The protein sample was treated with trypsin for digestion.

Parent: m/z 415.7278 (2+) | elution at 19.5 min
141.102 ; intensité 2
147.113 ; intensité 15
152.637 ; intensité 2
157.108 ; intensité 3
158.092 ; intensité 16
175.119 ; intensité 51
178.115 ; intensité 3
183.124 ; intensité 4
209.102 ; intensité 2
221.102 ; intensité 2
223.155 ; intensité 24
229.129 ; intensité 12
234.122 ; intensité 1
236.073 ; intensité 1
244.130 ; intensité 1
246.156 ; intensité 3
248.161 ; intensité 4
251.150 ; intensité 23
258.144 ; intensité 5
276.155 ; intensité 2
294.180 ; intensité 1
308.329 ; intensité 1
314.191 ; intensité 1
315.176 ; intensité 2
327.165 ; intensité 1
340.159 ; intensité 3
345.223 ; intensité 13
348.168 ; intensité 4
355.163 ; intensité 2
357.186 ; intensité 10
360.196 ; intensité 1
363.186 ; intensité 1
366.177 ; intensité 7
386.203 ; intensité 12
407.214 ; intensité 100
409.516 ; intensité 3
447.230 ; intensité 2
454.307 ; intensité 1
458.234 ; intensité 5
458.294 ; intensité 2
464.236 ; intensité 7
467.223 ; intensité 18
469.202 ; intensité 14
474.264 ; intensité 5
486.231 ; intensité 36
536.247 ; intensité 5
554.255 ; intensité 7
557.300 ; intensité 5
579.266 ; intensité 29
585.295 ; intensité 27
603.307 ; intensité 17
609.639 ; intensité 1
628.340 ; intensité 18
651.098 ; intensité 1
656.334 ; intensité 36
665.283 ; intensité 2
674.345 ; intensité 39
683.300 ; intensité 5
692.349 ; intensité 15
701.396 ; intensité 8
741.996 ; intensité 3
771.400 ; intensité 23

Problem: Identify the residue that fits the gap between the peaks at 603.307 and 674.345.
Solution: A gap of 71.038 fits alanine (A), residue mass 71.037.

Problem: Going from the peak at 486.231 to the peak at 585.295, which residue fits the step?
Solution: For a gap of 99.064, the match is valine (V), with residue mass 99.068.

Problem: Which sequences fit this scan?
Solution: RAEEVAR
Confidence in the match: firm
Next best: n/a

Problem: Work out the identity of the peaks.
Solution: y1 at 175.119, y2 at 246.156, y3 at 345.223, y4 at 474.264, y5 at 603.307, y6 at 674.345, b3 at 357.186, b4 at 486.231, b5 at 585.295, b6 at 656.334, y1-H2O at 157.108, y1-NH3 at 158.092, y2-NH3 at 229.129, b3-NH3 at 340.159, b4-NH3 at 469.202, a4 at 458.234, a5 at 557.300, a6 at 628.340, precursor-NH3^2 at 407.214

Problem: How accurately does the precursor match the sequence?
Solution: The m/z calculates to 415.7276, so the error is +0.5 ppm.